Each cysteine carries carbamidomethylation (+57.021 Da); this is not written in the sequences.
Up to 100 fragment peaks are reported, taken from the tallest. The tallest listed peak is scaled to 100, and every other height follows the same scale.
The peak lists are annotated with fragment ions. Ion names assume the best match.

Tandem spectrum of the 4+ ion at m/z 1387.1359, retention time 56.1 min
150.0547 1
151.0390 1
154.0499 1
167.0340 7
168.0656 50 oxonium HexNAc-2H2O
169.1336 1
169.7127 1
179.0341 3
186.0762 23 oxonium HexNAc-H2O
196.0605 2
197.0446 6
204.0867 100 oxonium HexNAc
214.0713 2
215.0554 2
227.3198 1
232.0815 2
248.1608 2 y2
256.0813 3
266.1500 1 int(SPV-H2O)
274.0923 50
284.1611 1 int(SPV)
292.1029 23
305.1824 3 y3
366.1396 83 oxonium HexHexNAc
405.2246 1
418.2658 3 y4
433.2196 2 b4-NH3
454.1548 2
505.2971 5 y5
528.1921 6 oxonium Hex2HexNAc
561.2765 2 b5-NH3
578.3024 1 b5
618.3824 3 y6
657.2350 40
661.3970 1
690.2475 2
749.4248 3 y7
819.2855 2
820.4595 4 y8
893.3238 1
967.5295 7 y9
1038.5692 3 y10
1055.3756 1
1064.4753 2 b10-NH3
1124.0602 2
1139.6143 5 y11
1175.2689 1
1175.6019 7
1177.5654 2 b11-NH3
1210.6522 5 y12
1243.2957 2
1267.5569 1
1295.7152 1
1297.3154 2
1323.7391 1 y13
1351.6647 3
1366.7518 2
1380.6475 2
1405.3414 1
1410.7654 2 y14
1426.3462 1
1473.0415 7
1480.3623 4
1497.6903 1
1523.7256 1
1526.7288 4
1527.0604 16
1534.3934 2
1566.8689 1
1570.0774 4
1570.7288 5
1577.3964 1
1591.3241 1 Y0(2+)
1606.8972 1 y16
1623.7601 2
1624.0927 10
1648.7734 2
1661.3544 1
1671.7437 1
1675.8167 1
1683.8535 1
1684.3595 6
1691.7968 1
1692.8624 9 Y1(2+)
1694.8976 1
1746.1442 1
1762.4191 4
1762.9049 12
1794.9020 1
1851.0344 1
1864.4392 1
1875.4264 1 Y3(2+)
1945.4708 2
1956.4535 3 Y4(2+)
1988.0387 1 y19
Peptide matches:
1) QLAHQSNSTNIFFSPVSIATAFAMLSLGTK with an N-glycan of about 2362 Da, composition not settled, taking the precursor as the M+2 isotope peak [high]
Observed mass: 5544.514 Da

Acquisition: Experimental condition: material: plasma. Digestion was done with trypsin. Fragmentation was done with HCD.